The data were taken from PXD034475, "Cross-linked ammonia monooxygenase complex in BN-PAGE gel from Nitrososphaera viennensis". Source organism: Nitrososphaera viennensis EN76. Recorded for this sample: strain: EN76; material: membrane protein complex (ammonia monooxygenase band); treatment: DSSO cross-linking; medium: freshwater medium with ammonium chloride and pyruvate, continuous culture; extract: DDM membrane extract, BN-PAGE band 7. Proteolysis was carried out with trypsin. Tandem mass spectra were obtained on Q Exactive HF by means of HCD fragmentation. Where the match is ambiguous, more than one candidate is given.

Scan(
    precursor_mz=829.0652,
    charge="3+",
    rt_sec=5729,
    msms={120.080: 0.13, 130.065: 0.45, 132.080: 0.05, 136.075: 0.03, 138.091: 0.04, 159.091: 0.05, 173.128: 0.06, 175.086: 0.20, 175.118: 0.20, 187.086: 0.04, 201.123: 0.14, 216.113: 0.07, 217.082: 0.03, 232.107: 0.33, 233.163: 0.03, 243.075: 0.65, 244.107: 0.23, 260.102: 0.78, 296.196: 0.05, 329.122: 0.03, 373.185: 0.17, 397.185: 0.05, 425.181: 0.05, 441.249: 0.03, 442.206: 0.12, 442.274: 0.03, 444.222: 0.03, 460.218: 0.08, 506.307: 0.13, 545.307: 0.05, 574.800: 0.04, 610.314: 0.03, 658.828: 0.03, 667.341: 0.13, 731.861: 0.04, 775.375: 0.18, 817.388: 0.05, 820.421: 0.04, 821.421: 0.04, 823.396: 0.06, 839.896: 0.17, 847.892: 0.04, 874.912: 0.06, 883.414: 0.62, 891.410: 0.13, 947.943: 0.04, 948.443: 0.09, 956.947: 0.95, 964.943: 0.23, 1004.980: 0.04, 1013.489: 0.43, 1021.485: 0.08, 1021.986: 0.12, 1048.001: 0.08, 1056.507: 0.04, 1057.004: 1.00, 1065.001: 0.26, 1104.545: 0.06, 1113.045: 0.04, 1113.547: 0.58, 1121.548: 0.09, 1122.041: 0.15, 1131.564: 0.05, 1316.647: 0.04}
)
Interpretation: unidentified
Precursor neutral mass: 2484.174 Da